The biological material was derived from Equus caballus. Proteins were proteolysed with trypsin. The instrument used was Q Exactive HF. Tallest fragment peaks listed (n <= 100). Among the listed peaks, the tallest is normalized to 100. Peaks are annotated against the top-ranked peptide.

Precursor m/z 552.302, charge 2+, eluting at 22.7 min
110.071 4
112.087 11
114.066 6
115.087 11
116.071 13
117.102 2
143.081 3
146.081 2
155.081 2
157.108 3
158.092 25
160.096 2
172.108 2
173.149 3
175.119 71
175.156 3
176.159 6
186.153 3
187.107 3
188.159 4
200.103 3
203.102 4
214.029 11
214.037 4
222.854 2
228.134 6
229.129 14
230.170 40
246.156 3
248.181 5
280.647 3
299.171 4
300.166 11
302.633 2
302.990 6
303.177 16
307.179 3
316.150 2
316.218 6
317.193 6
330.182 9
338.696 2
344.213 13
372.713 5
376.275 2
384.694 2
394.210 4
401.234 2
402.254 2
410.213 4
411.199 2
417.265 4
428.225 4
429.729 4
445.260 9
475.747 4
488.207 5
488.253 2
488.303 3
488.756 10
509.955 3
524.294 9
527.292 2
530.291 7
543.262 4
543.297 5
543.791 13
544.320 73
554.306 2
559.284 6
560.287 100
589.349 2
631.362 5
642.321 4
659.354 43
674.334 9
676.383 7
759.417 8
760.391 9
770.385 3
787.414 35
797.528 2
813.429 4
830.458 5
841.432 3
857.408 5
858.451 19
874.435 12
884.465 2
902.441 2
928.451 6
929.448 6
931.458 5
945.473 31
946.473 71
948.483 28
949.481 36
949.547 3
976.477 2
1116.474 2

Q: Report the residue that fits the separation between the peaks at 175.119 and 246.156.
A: Measured gap 71.037 versus residue mass 71.037: a match to alanine (A).

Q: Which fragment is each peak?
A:
imm. R-NH3 112.09
AA-CO internal 115.09
AA internal 143.08
y1-H2O 157.11
y1-NH3 158.09
QA-CO internal 172.11
y1 175.12
QA internal 200.10
VQ internal 228.13
y2-NH3 229.13
intact tag 230.17
y2 246.16
VQA internal 299.17
y3-NH3 300.17
TDV internal 316.15
a1 316.22
y3 317.19
b1 344.21
a2 417.27
y4-NH3 428.23
b2 445.26
y5-NH3 527.29
b3-NH3 543.26
prec-H2O++ 543.30
prec-NH3++ 543.79
y5 544.32
b3 560.29
a4 631.36
b4 659.35
a5 759.42
y7 760.39
b5-NH3 770.39
b5 787.41
a6 830.46
b6 858.45

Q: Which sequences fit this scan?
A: (tmt)-NTDVQAAR [99%]